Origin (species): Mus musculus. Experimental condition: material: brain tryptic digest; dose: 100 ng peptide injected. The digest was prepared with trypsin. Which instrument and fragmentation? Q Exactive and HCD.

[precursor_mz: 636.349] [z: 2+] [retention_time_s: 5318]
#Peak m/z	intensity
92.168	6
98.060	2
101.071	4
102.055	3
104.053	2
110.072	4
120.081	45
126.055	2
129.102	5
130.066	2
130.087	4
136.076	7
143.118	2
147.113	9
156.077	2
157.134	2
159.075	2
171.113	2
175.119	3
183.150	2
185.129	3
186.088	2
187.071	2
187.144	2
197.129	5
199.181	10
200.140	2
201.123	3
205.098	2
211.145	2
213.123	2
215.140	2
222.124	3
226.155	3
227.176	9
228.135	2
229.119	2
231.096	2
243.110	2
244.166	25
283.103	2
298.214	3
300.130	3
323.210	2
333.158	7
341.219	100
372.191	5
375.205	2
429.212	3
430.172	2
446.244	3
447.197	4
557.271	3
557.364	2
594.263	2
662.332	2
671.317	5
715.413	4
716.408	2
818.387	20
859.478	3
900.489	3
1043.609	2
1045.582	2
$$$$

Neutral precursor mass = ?
1270.683 Da; that is (m/z − 1.00728) times 2.

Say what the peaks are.
| m/z | ion |
|---|---|
| 101.07 | imm. Q |
| 120.08 | imm. F |
| 129.10 | y1-18 |
| 130.09 | y1-17 |
| 147.11 | y1 |
| 183.15 | internal-IP-28 |
| 186.09 | internal-GQ |
| 197.13 | a2 |
| 205.10 | internal-FG |
| 211.15 | internal-IP |
| 226.16 | y2-18 |
| 243.11 | internal-QN |
| 244.17 | y2 |
| 300.13 | internal-GQN |
| 323.21 | y3-18 |
| 333.16 | internal-FGQ |
| 341.22 | y3 |
| 372.19 | b3 |
| 375.21 | internal-NFI |
| 429.21 | b4 |
| 447.20 | internal-FGQN |
| 557.27 | b5 |
| 671.32 | b6 |
| 715.41 | y6 |
| 818.39 | b7 |
| 900.49 | y8 |

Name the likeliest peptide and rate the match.
[Gln->pyro-Glu]-QIFGQNFIPPK
Probability: 99%

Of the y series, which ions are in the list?
y1, y2, y3, y6 and y8.

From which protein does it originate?
Plasma membrane calcium-transporting ATPase 2 (Atp2b2, Q9R0K7), residues 80 to 90.

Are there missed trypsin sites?
No.

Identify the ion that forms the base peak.
m/z 341.219 is assigned as y3, that is, the last 3 residues (PPK), charge 1+.